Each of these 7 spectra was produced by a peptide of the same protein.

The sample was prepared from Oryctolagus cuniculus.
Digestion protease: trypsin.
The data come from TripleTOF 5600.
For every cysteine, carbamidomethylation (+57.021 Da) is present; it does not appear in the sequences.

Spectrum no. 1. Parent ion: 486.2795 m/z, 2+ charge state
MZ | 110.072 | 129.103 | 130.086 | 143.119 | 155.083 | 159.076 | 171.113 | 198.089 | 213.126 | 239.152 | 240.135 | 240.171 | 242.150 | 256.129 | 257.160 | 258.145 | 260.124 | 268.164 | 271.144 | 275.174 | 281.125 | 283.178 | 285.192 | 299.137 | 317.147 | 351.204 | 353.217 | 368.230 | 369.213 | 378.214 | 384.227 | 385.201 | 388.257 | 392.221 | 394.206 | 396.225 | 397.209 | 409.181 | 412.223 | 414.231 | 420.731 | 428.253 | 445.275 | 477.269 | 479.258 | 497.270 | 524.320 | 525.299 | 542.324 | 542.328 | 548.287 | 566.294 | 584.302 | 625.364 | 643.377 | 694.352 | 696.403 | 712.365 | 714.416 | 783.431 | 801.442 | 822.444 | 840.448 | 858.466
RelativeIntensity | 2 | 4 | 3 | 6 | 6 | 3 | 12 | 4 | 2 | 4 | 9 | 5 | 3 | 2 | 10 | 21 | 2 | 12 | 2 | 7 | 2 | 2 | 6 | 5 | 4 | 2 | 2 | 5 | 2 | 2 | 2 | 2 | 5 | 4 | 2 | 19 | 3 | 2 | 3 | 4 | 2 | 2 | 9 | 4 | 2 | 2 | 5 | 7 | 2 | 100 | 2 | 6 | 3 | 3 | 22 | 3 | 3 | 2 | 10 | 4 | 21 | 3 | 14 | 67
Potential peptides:
1. IGSATPGLQK: confident, 99%
Annotation:
* 129.103 = y(1)-H2O
* 130.086 = y(1)-NH3
* 143.119 = a(2)
* 155.083 = internal-PG
* 159.076 = internal-SA
* 171.113 = b(2)
* 240.135 = b(3)-H2O
* 242.150 = internal-LQ
* 256.129 = internal-TPG
* 257.160 = y(2)-H2O
* 258.145 = b(3)
* 260.124 = internal-SAT
* 268.164 = internal-PGL
* 275.174 = y(2)
* 317.147 = internal-GSAT
* 369.213 = internal-TPGL
* 388.257 = y(3)
* 392.221 = y(8)-H2O 2+
* 396.225 = internal-PGLQ
* 412.223 = b(5)-H2O
* 420.731 = y(9)-H2O 2+
* 428.253 = y(4)-NH3
* 445.275 = y(4)
* 477.269 = parent-H2O 2+
* 525.299 = y(5)-NH3
* 542.328 = y(5)
* 566.294 = b(7)-H2O
* 584.302 = b(7)
* 625.364 = y(6)-H2O
* 643.377 = y(6)
* 696.403 = y(7)-H2O
* 714.416 = y(7)
* 783.431 = y(8)-H2O
* 801.442 = y(8)
* 840.448 = y(9)-H2O
* 858.466 = y(9)

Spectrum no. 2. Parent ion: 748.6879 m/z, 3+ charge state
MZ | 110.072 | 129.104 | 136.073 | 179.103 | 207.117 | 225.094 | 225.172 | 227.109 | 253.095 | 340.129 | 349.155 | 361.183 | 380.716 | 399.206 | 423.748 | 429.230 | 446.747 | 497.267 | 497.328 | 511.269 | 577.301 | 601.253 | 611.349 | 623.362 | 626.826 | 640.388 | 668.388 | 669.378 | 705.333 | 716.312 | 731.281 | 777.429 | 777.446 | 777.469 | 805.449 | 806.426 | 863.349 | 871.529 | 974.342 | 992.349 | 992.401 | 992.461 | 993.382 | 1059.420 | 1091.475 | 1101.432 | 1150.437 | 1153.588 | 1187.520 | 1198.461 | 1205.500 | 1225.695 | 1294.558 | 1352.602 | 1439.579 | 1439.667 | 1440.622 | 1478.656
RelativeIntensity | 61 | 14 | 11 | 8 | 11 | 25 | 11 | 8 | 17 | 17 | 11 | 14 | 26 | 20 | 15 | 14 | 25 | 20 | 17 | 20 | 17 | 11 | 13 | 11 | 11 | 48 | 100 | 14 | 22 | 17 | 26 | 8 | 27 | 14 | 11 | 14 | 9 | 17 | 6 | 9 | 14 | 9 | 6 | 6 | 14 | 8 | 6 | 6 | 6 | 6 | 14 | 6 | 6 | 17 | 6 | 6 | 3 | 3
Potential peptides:
1. RIINNGHSFNVEFDDSHDK: confident, 99%
Annotation:
* 110.072 = Imm-H
* 129.104 = y(1)-H2O
* 253.095 = internal-HD
* 340.129 = internal-DSH
* 349.155 = internal-SFN
* 399.206 = y(3)
* 446.747 = b(8) 2+
* 497.328 = b(4)
* 511.269 = b(9)-H2O 2+
* 577.301 = b(10) 2+
* 601.253 = y(5)
* 626.826 = b(11) 2+
* 640.388 = a(6)
* 668.388 = b(6)
* 805.449 = b(7)
* 863.349 = y(7)
* 992.401 = y(8)
* 1091.475 = y(9)
* 1153.588 = b(10)
* 1187.520 = y(10)-H2O
* 1205.500 = y(10)
* 1352.602 = y(11)
* 1439.579 = y(12)

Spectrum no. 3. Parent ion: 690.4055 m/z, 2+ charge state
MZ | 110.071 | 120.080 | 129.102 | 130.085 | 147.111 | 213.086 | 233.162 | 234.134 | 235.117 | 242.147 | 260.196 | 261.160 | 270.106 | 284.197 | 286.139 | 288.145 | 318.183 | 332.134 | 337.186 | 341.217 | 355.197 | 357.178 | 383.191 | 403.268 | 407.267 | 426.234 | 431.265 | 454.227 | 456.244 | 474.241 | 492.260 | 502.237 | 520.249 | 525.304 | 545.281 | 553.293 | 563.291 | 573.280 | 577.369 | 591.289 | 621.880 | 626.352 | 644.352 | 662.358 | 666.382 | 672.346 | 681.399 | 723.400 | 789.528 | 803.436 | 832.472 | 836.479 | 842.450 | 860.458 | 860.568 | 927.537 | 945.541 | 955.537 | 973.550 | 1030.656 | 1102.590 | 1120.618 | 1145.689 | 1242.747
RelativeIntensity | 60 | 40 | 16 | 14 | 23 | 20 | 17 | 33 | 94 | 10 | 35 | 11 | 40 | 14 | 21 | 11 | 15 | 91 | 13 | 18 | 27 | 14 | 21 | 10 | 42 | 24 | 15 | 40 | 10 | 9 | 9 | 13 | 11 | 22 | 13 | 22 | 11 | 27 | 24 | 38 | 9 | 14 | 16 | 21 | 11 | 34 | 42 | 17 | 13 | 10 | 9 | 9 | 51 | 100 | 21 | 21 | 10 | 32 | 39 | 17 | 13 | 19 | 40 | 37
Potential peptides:
1. HPDGLAVLGIFLK: confident, 99%
Annotation:
* 110.071 = Imm-H
* 120.080 = Imm-F
* 129.102 = y(1)-H2O
* 130.085 = y(1)-NH3
* 147.111 = y(1)
* 213.086 = internal-PD
* 233.162 = internal-IF-CO
* 235.117 = b(2)
* 242.147 = internal-GLA
* 260.196 = y(2)
* 261.160 = internal-IF
* 270.106 = internal-PDG
* 284.197 = internal-LAV
* 286.139 = internal-DGL
* 318.183 = internal-GIF
* 332.134 = b(3)-H2O
* 341.217 = internal-GLAV
* 357.178 = internal-DGLA
* 383.191 = internal-PDGL
* 407.267 = y(3)
* 431.265 = internal-LGIF
* 454.227 = internal-PDGLA
* 502.237 = b(5)-H2O
* 520.249 = b(5)
* 553.293 = internal-PDGLAV
* 563.291 = a(6)
* 573.280 = b(6)-H2O
* 577.369 = y(5)
* 591.289 = b(6)
* 621.880 = y(12) 2+
* 672.346 = b(7)-H2O
* 681.399 = parent-H2O 2+
* 789.528 = y(7)
* 803.436 = b(8)
* 842.450 = b(9)-H2O
* 860.458 = b(9)
* 860.568 = y(8)
* 955.537 = b(10)-H2O
* 973.550 = b(10)
* 1030.656 = y(10)
* 1102.590 = b(11)-H2O
* 1120.618 = b(11)
* 1145.689 = y(11)
* 1242.747 = y(12)

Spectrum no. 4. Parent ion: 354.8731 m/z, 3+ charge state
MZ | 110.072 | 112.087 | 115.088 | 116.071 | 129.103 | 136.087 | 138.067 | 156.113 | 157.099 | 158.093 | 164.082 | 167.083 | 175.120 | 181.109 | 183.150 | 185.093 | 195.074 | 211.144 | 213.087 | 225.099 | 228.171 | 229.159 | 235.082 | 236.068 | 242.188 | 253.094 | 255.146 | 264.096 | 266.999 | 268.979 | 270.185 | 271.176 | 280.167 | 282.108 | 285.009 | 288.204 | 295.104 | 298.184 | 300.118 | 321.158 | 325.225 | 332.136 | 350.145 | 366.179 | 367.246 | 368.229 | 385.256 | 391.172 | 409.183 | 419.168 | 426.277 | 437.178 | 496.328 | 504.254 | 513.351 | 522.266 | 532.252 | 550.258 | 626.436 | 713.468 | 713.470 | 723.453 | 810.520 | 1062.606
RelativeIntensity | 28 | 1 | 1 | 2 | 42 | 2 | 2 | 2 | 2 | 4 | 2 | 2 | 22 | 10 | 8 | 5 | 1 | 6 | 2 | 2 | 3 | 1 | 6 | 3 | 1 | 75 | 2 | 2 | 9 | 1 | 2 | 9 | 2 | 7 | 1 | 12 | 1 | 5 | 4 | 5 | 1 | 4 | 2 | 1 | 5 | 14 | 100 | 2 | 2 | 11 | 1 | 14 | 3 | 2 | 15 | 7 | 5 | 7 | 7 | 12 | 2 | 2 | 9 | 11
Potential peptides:
1. HDPSLKPLR: confident, 99%
Annotation:
* 110.072 = Imm-H
* 112.087 = Imm-R-NH3
* 158.093 = y(1)-NH3
* 167.083 = internal-PS-H2O
* 175.120 = y(1)
* 183.150 = internal-PL-CO
* 185.093 = internal-PS
* 211.144 = internal-PL
* 213.087 = internal-DP
* 225.099 = a(2)
* 235.082 = b(2)-H2O
* 242.188 = internal-LK
* 253.094 = b(2)
* 271.176 = y(2)-NH3
* 282.108 = internal-DPS-H2O
* 288.204 = y(2)
* 300.118 = internal-DPS
* 332.136 = b(3)-H2O
* 350.145 = b(3)
* 367.246 = y(3)-H2O
* 368.229 = y(3)-NH3
* 385.256 = y(3)
* 409.183 = a(4)
* 419.168 = b(4)-H2O
* 437.178 = b(4)
* 496.328 = y(4)-NH3
* 513.351 = y(4)
* 522.266 = a(5)
* 532.252 = b(5)-H2O
* 550.258 = b(5)
* 626.436 = y(5)
* 713.468 = y(6)
* 810.520 = y(7)
* 1062.606 = parent

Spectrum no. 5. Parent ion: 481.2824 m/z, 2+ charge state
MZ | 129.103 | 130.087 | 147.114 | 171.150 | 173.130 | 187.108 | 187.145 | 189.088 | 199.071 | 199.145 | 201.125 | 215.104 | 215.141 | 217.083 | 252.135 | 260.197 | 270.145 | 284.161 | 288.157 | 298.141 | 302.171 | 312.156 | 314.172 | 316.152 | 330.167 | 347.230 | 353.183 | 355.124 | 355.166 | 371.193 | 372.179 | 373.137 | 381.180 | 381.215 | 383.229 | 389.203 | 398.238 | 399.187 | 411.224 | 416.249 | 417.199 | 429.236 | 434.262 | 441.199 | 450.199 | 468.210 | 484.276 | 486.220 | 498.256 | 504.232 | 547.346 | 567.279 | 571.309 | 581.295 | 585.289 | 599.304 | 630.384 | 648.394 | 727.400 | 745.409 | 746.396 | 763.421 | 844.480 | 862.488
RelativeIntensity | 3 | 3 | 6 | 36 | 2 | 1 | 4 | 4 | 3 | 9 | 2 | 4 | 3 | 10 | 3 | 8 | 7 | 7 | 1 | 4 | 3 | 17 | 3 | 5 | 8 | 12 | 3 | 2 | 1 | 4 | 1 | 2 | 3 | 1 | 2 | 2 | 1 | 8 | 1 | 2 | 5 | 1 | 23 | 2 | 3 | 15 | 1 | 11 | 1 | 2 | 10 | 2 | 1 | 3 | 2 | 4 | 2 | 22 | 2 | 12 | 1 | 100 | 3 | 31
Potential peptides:
1. VVDTLSSIK: confident, 99%
Annotation:
* 129.103 = y(1)-H2O
* 130.087 = y(1)-NH3
* 147.114 = y(1)
* 171.150 = a(2)
* 173.130 = internal-LS-CO
* 187.108 = internal-VD-CO
* 187.145 = internal-TL-CO
* 189.088 = internal-DT-CO
* 199.071 = internal-DT-H2O
* 199.145 = b(2)
* 201.125 = internal-LS
* 215.104 = internal-VD
* 215.141 = internal-TL
* 217.083 = internal-DT
* 260.197 = y(2)
* 270.145 = internal-LSS-H2O
* 284.161 = internal-TLS-H2O
* 288.157 = internal-LSS
* 298.141 = internal-VDT-H2O
* 302.171 = internal-TLS
* 312.156 = internal-DTL-H2O
* 314.172 = b(3)
* 316.152 = internal-VDT
* 330.167 = internal-DTL
* 347.230 = y(3)
* 389.203 = internal-TLSS
* 416.249 = y(4)-H2O
* 417.199 = internal-DTLS
* 429.236 = internal-VDTL
* 434.262 = y(4)
* 547.346 = y(5)
* 630.384 = y(6)-H2O
* 648.394 = y(6)
* 745.409 = y(7)-H2O
* 746.396 = y(7)-NH3
* 763.421 = y(7)
* 844.480 = y(8)-H2O
* 862.488 = y(8)

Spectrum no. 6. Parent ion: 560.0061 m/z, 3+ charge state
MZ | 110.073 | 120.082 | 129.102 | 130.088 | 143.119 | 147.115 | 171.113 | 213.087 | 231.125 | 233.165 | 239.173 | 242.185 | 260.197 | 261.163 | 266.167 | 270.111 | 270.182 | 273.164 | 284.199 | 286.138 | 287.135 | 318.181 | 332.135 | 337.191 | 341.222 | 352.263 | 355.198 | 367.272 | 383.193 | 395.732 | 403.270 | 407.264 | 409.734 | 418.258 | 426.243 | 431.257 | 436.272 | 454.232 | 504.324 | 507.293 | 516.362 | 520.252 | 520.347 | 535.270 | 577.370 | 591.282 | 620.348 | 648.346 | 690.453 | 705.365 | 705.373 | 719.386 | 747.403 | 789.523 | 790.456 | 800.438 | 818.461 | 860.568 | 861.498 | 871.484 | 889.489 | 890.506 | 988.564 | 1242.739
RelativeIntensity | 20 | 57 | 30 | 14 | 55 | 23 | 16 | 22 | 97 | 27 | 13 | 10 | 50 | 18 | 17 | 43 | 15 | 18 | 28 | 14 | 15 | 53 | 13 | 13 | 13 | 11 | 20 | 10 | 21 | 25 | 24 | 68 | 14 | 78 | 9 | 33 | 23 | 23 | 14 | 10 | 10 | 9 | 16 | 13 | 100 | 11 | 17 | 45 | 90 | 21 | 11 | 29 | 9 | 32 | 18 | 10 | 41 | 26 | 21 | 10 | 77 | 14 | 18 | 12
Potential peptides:
1. AVKHPDGLAVLGIFLK: confident, 99%
Annotation:
* 110.073 = Imm-H
* 120.082 = Imm-F
* 129.102 = y(1)-H2O
* 130.088 = y(1)-NH3
* 143.119 = a(2)
* 147.115 = y(1)
* 171.113 = b(2)
* 213.087 = internal-PD
* 242.185 = y(2)-H2O
* 260.197 = y(2)
* 270.111 = internal-PDG
* 270.182 = internal-VLG
* 284.199 = internal-LAV
* 286.138 = internal-DGL
* 318.181 = internal-GIF
* 383.193 = internal-PDGL
* 407.264 = y(3)
* 409.734 = b(8) 2+
* 418.258 = b(4)-H2O
* 436.272 = b(4)
* 454.232 = internal-PDGLA
* 520.347 = y(4)
* 577.370 = y(5)
* 620.348 = a(6)
* 648.346 = b(6)
* 690.453 = y(6)
* 705.365 = b(7)
* 789.523 = y(7)
* 790.456 = a(8)
* 800.438 = b(8)-H2O
* 818.461 = b(8)
* 860.568 = y(8)
* 861.498 = a(9)
* 871.484 = b(9)-H2O
* 889.489 = b(9)
* 988.564 = b(10)
* 1242.739 = y(12)

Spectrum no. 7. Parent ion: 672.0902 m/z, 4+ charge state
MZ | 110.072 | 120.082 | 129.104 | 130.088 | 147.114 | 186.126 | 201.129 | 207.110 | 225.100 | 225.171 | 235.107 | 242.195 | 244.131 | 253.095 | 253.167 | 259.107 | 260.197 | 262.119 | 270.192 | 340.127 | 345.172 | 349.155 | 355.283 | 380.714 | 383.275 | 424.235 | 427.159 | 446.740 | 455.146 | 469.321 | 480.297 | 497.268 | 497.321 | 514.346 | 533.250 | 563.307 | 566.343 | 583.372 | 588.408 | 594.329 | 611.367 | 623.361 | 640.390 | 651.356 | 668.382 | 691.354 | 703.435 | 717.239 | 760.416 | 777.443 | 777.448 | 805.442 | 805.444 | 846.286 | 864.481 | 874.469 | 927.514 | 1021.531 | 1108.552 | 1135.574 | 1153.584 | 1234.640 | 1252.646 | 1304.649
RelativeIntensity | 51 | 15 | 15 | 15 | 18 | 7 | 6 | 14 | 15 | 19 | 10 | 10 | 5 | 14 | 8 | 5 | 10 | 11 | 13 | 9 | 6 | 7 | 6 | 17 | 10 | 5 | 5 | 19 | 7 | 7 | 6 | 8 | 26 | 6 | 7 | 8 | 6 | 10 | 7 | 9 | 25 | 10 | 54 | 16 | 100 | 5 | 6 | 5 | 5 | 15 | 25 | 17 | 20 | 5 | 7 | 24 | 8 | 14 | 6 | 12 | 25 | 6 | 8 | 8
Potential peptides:
1. RIINNGHSFNVEFDDSHDKTVLK: confident, 99%
Annotation:
* 110.072 = Imm-H
* 120.082 = Imm-F
* 129.104 = y(1)-H2O
* 130.088 = y(1)-NH3
* 147.114 = y(1)
* 225.100 = internal-HS
* 235.107 = internal-SF
* 242.195 = a(2)
* 244.131 = internal-DK
* 253.095 = internal-HD
* 253.167 = b(2)-NH3
* 260.197 = y(2)
* 262.119 = internal-FN
* 270.192 = b(2)
* 340.127 = internal-DSH
* 355.283 = a(3)
* 383.275 = b(3)
* 446.740 = b(8) 2+
* 469.321 = a(4)
* 480.297 = b(4)-NH3
* 497.321 = b(4)
* 588.408 = y(5)
* 594.329 = b(5)-NH3
* 611.367 = b(5)
* 640.390 = a(6)
* 651.356 = b(6)-NH3
* 668.382 = b(6)
* 691.354 = b(12) 2+
* 703.435 = y(6)
* 777.448 = a(7)
* 805.442 = b(7)
* 874.469 = b(8)-H2O
* 927.514 = y(8)
* 1021.531 = b(9)-H2O
* 1135.574 = b(10)-H2O
* 1153.584 = b(10)
* 1234.640 = b(11)-H2O
* 1252.646 = b(11)
* 1304.649 = y(11)

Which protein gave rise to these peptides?
Carbonic anhydrase 2 (CA2, P00919).

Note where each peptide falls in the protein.
HDPSLKPLR (40-48), RIINNGHSFNVEFDDSHDK (58-76), RIINNGHSFNVEFDDSHDKTVLK (58-80), AVKHPDGLAVLGIFLK (133-148), HPDGLAVLGIFLK (136-148), IGSATPGLQK (149-158), VVDTLSSIK (159-167).

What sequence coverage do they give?
Out of 260 residues, 67; that is 26%.